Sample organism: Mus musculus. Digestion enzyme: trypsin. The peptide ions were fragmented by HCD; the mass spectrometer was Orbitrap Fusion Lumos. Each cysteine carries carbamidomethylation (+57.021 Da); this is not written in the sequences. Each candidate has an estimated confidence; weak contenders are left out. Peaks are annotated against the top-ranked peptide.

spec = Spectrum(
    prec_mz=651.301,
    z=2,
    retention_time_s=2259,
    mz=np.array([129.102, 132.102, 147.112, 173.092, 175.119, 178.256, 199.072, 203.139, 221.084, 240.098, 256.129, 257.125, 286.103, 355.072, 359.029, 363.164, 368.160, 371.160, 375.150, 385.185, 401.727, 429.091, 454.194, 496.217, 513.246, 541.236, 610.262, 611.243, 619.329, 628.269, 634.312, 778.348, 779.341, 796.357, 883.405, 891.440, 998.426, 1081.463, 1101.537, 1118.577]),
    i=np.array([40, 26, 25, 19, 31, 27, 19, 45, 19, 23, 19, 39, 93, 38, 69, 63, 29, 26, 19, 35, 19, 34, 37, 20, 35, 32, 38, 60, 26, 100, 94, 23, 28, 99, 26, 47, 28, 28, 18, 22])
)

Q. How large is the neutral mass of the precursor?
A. In daltons, 1300.587, from (m/z − 1.00728) × 2.

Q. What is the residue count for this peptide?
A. 13 amino acid residues.

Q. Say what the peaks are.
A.
132.102	y1 +L
203.139	y2 +A
257.125	b3 +QGA
385.185	b4 +Q
513.246	b5 +Q
628.269	b6 +D
796.357	b8 +PA
883.405	b9 +S
998.426	b10 +D
240.098	b3-NH3
368.160	b4-NH3
496.217	b5-NH3
610.262	b6-H2O
611.243	b6-NH3
778.348	b8-H2O
779.341	b8-NH3
1081.463	b11-H2O
173.092	TA internal
256.129	PAS internal
371.160	DPAS internal
375.150	ASDT internal

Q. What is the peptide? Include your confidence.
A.
1) QGAQQDPASDTAL	0.99

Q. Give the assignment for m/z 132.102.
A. That's y1 at m/z 132.102, in other words the last residue (L), charge 1+.

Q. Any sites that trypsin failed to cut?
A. Zero.